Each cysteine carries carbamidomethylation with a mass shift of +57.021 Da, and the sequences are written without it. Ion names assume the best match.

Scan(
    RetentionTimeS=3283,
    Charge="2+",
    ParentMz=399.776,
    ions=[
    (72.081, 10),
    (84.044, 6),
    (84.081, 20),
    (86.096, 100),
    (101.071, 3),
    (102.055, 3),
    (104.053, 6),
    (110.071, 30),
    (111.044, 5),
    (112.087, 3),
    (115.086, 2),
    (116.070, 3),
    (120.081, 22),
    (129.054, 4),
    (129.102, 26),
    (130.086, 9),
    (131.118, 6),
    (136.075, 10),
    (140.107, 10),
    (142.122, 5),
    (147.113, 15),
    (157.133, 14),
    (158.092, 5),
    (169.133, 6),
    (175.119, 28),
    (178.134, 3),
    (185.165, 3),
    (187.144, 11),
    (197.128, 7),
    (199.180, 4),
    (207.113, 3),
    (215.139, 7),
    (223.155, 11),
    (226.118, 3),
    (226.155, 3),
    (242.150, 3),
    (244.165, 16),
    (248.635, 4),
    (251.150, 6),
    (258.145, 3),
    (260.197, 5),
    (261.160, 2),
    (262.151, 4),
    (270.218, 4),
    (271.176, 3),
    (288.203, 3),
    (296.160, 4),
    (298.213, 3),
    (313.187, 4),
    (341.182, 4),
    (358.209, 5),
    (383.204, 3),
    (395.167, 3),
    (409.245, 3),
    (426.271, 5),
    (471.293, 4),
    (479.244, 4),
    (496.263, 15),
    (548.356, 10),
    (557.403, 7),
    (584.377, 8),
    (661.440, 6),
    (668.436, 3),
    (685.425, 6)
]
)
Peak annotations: 147.113 y1; 260.197 y2; 557.403 y5; 242.150 b2; 313.187 b3; 426.271 b4; 129.102 y1-18; 130.086 y1-17; 296.160 b3-17; 409.245 b4-17; 101.071 a1; 298.213 int(LAL); 84.044 Q-17 immonium; 84.081 K-17 immonium; 86.096 L/I immonium
Sequence: QLALIIK
Match confidence: moderate
Lower-ranked matches: LAIQLLK, very low

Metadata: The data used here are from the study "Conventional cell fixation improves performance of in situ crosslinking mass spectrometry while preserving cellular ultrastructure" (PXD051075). The study's record names Escherichia coli and Homo sapiens. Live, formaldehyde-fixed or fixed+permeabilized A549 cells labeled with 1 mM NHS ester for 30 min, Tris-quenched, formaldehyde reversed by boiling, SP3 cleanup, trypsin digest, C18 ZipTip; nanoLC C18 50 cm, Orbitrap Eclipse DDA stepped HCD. Sample details: strain: A549; material: cells; treatment: no fixation; dose: 1 mM labeling reagent; time: 30 min labeling; medium: Ham's F-12K with 10% FBS. The peptides come from proteins digested with trypsin. Run on Orbitrap Eclipse, fragmented with HCD.